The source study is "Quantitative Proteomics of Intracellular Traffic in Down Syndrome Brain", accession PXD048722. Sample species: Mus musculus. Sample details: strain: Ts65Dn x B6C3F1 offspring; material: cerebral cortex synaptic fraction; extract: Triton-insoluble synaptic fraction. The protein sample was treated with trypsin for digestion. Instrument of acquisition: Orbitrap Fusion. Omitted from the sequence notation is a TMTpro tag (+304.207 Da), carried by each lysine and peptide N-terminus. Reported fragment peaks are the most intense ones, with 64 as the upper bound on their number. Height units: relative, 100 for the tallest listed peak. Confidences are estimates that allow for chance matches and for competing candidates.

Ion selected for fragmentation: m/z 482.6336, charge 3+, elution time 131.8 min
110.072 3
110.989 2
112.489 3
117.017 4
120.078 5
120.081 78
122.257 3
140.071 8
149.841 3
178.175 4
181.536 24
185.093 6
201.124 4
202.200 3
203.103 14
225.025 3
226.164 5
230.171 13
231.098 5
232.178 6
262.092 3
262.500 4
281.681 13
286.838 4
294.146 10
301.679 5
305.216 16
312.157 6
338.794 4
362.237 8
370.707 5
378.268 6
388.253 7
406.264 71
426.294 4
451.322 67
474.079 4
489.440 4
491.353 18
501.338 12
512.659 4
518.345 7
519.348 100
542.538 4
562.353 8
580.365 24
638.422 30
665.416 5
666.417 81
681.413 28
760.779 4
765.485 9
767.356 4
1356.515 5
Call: TLFVTEK
Probability: 0.99
Chemical formula: C55[13C]14H114N10[15N]4O18 | Calculated mass: 1444.8787 Da | Matched intensity: 76% | Backbone bonds with an ion: 6 of 6 | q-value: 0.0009 | Organism: Mus musculus | Order taken from the database: none
Interpreted peaks:
519.348,b2
666.417,b3
120.081,imm F
406.264,b1
451.322,y1
638.422,a3
681.413,y3
580.365,y2
491.353,a2
305.216,cleaved tag
203.103,internal-TE-CO
281.681,y2-H2O++
501.338,b2-H2O
765.485,b4
562.353,y2-H2O
378.268,a1
231.098,internal-TE
226.164,y1++
201.124,internal-VT